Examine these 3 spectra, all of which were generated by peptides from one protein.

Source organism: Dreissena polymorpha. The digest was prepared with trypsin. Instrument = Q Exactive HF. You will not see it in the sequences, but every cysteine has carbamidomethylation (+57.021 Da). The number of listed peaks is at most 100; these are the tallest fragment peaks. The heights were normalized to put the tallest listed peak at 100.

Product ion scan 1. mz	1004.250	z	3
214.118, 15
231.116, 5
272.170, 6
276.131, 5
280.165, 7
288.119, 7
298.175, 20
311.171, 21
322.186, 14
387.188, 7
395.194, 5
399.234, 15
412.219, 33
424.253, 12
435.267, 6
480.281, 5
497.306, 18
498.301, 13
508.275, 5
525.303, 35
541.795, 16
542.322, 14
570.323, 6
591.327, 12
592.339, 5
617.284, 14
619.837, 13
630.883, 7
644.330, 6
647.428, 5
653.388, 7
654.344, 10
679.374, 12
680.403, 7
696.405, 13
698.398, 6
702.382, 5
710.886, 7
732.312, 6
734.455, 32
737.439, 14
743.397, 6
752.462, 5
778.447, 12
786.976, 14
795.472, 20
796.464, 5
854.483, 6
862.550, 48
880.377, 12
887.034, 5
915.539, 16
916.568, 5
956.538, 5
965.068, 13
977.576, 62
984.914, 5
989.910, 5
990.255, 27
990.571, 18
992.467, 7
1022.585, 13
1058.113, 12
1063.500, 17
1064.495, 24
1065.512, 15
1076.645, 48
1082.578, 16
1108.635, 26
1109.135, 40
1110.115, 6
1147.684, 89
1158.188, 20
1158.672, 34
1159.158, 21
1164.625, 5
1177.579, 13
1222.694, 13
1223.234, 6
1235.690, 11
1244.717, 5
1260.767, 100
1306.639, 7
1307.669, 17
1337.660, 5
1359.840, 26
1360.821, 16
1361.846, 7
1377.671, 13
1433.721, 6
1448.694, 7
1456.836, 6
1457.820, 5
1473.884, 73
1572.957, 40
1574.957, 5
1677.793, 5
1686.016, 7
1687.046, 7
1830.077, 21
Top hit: TPVNLK(carb)VTADVGSLVNVLAVDKSVLLFR 0.90
Fragment ions: 214.118 (VN internal), 280.165 (b3-H2O), 288.119 (TAD internal), 298.175 (b3), 311.171 (PVN internal), 322.186 (y2), 387.188 (VTAD internal), 395.194 (b4-NH3), 399.234 (NLK(carb) internal), 412.219 (b4), 424.253 (PVNL internal), 435.267 (y3), 480.281 (y8-H2O^2+), 497.306 (a5), 498.301 (VNLK(carb) internal), 508.275 (b5-NH3), 525.303 (b5), 541.795 (b10^2+), 591.327 (b11^2+), 619.837 (b12^2+), 630.883 (y11^2+), 647.428 (y5), 654.344 (b13-H2O^2+), 679.374 (b6-NH3), 696.405 (b6), 710.886 (b14-H2O^2+), 734.455 (y6), 737.439 (y13^2+), 778.447 (b7-NH3), 786.976 (y14^2+), 795.472 (b7), 862.550 (y7), 887.034 (y16^2+), 915.539 (y17^2+), 965.068 (y18^2+), 977.576 (y8), 1022.585 (y19^2+), 1058.113 (y20^2+), 1076.645 (y9), 1082.578 (b10), 1108.635 (y21^2+), 1109.135 (y21^2+ iso1), 1147.684 (y10), 1158.188 (y22^2+), 1164.625 (b11-NH3), 1260.767 (y11), 1359.840 (y12), 1456.836 (y13-NH3), 1473.884 (y13), 1572.957 (y14), 1686.016 (y15), 1830.077 (y17)

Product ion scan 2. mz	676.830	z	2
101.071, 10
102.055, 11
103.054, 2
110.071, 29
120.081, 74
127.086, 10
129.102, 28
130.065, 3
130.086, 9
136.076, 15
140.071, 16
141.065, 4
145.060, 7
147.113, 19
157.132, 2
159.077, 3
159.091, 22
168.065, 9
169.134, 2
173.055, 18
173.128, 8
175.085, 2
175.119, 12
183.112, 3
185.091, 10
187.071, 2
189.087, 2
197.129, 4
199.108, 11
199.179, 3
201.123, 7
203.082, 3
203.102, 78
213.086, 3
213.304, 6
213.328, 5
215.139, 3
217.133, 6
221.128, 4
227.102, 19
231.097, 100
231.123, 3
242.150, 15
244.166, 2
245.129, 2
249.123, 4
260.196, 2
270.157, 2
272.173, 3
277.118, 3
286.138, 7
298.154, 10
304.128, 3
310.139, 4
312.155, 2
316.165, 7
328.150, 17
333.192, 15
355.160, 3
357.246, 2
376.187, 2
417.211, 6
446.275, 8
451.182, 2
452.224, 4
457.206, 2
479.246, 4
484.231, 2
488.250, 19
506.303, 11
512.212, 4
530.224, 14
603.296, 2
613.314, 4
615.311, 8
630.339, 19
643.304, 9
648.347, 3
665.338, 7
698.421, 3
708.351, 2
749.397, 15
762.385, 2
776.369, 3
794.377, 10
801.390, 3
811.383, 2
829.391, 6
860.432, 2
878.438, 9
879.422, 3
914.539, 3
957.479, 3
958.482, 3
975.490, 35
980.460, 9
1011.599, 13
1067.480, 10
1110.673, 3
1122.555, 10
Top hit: TEFPETW(ox)LWK 0.90
Fragment ions: 102.055 (immonium E), 120.081 (immonium F), 129.102 (y1-H2O), 130.086 (y1-NH3), 147.113 (y1), 159.091 (immonium W), 199.108 (PE-CO internal), 203.102 (a2), 213.086 (b2-H2O), 217.133 (FP-CO internal), 227.102 (PE internal), 231.097 (b2), 245.129 (FP internal), 249.123 (EF-CO internal), 277.118 (EF internal), 304.128 (TW(ox) internal), 310.139 (PET-H2O internal), 316.165 (y2-NH3), 328.150 (PET internal), 333.192 (y2), 417.211 (TW(ox)L internal), 446.275 (y3), 457.206 (b4-H2O), 479.246 (y7-H2O^2+), 488.250 (y7^2+), 530.224 (PETW(ox) internal), 603.296 (TW(ox)LW internal), 630.339 (y4-H2O), 643.304 (PETW(ox)L internal), 648.347 (y4), 749.397 (y5), 829.391 (PETW(ox)LW internal), 860.432 (y6-H2O), 878.438 (y6), 957.479 (y7-H2O), 958.482 (y7-H2O iso1), 975.490 (y7), 1122.555 (y8)

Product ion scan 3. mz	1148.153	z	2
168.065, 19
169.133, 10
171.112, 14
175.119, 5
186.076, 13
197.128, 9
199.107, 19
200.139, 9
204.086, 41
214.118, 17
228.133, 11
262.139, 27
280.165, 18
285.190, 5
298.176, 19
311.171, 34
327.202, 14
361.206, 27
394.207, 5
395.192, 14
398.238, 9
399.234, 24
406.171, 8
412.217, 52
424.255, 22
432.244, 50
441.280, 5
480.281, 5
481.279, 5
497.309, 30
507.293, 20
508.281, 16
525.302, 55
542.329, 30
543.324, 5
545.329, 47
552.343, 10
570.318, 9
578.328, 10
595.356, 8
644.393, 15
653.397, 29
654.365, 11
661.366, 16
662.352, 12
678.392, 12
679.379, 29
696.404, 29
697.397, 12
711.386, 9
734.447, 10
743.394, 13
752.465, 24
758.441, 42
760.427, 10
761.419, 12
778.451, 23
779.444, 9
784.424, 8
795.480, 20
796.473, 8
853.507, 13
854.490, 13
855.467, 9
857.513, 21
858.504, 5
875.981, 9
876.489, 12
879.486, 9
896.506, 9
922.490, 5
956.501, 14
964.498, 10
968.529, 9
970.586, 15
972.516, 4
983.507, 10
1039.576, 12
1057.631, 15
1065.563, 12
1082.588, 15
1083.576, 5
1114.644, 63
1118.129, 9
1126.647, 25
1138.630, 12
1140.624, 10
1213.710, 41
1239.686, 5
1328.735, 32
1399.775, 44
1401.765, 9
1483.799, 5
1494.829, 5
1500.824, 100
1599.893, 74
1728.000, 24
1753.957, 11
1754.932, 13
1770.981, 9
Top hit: TPVNLK(carb)VTADVGSLVNVLAVDK 0.90
Fragment ions: 169.133 (PV-CO internal), 171.112 (a2), 197.128 (PV internal), 199.107 (b2), 200.139 (NL-CO internal), 214.118 (VN internal), 228.133 (NL internal), 262.139 (y2), 280.165 (b3-H2O), 285.190 (LK(carb) internal), 298.176 (b3), 311.171 (PVN internal), 327.202 (VNL internal), 361.206 (y3), 394.207 (b4-H2O), 395.192 (b4-NH3), 398.238 (NVLA internal), 399.234 (NLK(carb) internal), 412.217 (b4), 424.255 (PVNL internal), 432.244 (y4), 497.309 (a5), 507.293 (b5-H2O), 508.281 (b5-NH3), 525.302 (b5), 545.329 (y5), 595.356 (PVNLK(carb) internal), 644.393 (y6), 678.392 (b6-H2O), 679.379 (b6-NH3), 696.404 (b6), 711.386 (b14-NH3^2+), 758.441 (y7), 760.427 (b15-H2O^2+), 778.451 (b7-NH3), 795.480 (b7), 857.513 (y8), 875.981 (b17^2+), 876.489 (b17^2+ iso1), 879.486 (b8-NH3), 896.506 (b8), 970.586 (y9), 1057.631 (y10), 1065.563 (b10-NH3), 1082.588 (b10), 1114.644 (y11), 1213.710 (y12), 1328.735 (y13), 1399.775 (y14), 1483.799 (y15-NH3), 1500.824 (y15), 1599.893 (y16), 1753.957 (y17-NH3), 1770.981 (y17)

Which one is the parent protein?
Uncharacterized protein (DPMN_108715, A0A9D4K9F4).

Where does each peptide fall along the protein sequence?
TPVNLKVTADVGSLVNVLAVDK (619-640), TPVNLKVTADVGSLVNVLAVDKSVLLFR (619-646), TEFPETWLWK (752-761).

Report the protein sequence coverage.
The peptides cover 38 of the 1146 residues, i.e. 3%.